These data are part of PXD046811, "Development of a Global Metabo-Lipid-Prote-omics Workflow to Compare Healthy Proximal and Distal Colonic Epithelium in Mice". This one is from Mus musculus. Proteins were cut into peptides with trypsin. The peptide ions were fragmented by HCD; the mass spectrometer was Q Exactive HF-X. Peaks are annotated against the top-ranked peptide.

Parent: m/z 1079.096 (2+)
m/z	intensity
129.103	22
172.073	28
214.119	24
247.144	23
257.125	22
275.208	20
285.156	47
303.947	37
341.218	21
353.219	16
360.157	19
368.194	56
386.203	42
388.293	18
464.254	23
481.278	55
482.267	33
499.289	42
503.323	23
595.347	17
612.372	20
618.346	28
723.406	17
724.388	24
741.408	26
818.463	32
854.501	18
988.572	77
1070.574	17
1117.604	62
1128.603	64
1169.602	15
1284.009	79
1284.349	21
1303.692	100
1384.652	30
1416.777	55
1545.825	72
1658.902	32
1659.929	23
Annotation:
275.208  y2+
388.293  y3+
503.323  y4+
618.346  y5+
818.463  y7+
988.572  y9+
1117.604  y10+
1303.692  y11+
1416.777  y12+
1545.825  y13+
1658.902  y14+
172.073  b2+
285.156  b3+
386.203  b4+
499.289  b5+
612.372  b6+
741.408  b7+
854.501  b8+
129.103  y1-H2O+
368.194  b4-H2O+
481.278  b5-H2O+
482.267  b5-NH3+
595.347  b6-NH3+
723.406  b7-H2O+
724.388  b7-NH3+
1070.574  parent-NH3++
Putative IDs:
  NGLTLIELWEGLTVDDIKK: 99%
Mods: none; Elemental formula: C98H161N23O31; Theoretical neutral mass: 2156.1729 Da; Bonds covered: 14 of 18; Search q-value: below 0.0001